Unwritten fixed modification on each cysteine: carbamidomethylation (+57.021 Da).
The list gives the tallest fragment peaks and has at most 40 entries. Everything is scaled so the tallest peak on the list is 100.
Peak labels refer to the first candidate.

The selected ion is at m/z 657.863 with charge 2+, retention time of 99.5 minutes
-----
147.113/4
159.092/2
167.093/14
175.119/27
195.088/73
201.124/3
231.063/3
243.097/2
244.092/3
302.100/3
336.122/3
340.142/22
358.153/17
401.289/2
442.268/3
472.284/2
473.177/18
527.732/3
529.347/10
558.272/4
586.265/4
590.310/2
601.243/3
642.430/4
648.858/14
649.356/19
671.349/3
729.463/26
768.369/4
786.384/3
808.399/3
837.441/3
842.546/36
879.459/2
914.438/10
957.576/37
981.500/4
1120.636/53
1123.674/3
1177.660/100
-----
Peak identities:
175.12	y1 +R
401.29	y3 +IL
529.35	y4 +Q
642.43	y5 +I
729.46	y6 +S
842.55	y7 +I
957.58	y8 +D
1120.64	y9 +Y
1177.66	y10 +G
195.09	b2 +HG
358.15	b3 +Y
473.18	b4 +D
586.27	b5 +I
786.38	b7 +SI
914.44	b8 +Q
340.14	b3-18
768.37	b7-18
167.09	a2
558.27	a5
648.86	precursor-18^2+
649.36	precursor-17^2+
201.12	internal-IS
336.12	internal-GYD
442.27	internal-ISIQ
Top hit: HGYDISIQILR [0.99]
PTMs: none
Molecular formula: C59H95N17O17
Theoretical neutral mass: 1313.7092 Da
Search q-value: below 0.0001

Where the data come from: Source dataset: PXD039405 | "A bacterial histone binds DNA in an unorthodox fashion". Conditions of this sample: organism: Bdellovibrio bacteriovorus; material: cells; extract: whole cell extract; method: Q Exactive, HCD, 120 min gradient. Enzyme: trypsin. Peptide fragmentation: HCD.